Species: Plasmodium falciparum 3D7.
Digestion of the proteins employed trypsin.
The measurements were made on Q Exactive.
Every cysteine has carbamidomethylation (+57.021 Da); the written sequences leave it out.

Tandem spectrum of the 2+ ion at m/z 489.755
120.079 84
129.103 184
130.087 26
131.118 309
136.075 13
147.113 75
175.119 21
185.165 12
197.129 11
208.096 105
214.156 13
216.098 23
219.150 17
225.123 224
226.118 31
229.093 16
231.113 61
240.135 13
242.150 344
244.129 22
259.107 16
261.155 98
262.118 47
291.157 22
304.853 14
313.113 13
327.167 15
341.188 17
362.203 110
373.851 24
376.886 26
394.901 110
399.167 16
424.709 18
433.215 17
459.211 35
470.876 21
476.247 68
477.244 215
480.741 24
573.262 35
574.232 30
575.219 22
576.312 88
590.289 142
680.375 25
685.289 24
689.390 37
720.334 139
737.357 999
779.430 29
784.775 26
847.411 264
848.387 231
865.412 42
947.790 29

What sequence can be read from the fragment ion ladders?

The precursor appears at m/z 489.755 with charge 2+; its neutral mass is 977.495 Da.

y ions in order from the C-terminus, measured from water plus a proton (19.018):
y1 147.113: +128.095 = K
y2 261.155: +114.042 = N
y3 362.203: +101.048 = T
y4 476.247: +114.044 = N
y5 590.289: +114.042 = N
y6 737.357: +147.068 = F
y7 865.412: +128.055 = Q
From: last y ion; to: whole peptide (MH+); difference: 113.09 = L/I

Assigned peptide LQFNNTNK, theoretical mass 977.493 Da. These steps cannot tell L from I.

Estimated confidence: high, 99%
Peak assignments: 120.08 -> imm F; 129.10 -> y1-H2O; 130.09 -> y1-NH3; 147.11 -> y1; 214.16 -> a2; 216.10 -> internal NT; 225.12 -> b2-NH3; 229.09 -> internal NN; 242.15 -> b2; 244.13 -> y2-NH3; 261.16 -> y2; 262.12 -> internal FN; 362.20 -> y3; 433.22 -> y7++; 476.25 -> y4; 573.26 -> y5-NH3; 590.29 -> y5; 720.33 -> y6-NH3; 737.36 -> y6; 847.41 -> y7-H2O; 848.39 -> y7-NH3; 865.41 -> y7